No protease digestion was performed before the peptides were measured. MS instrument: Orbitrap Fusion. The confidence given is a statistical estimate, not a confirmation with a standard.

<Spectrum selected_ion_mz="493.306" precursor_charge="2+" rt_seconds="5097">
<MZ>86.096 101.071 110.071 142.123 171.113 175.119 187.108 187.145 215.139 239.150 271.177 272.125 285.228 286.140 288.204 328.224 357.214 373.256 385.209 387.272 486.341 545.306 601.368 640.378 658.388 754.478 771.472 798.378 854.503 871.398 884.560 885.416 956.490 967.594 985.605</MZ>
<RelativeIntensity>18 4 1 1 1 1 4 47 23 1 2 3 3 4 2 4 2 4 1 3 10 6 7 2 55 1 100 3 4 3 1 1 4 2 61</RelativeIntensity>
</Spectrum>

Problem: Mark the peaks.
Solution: y7 771.472; parent 985.605; y6 658.388; a2 187.145; b2 215.139; immonium L/I 86.096; y4 486.341; y5 601.368; b3 328.224; b8 854.503; LGD internal 286.140; y3 387.272; GDV internal 272.125; y2 288.204; y2-NH3 271.177; y6-H2O 640.378; LGDV internal 385.209; y8 884.560; LG internal 171.113

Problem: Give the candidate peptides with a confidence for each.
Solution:
1. TLLGDVVRL, confident, 99%

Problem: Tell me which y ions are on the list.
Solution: y2, y3, y4, y5, y6, y7 and y8.

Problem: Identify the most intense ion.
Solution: Identity of m/z 771.472: y7 - the last 7 residues (LGDVVRL), charge 1+.

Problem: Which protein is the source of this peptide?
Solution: Signal-induced proliferation-associated protein 1 (SIPA1, Q96FS4), residues 365 to 373.

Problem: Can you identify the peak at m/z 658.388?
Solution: m/z 658.388: y6, the last 6 residues (GDVVRL), charge 1+.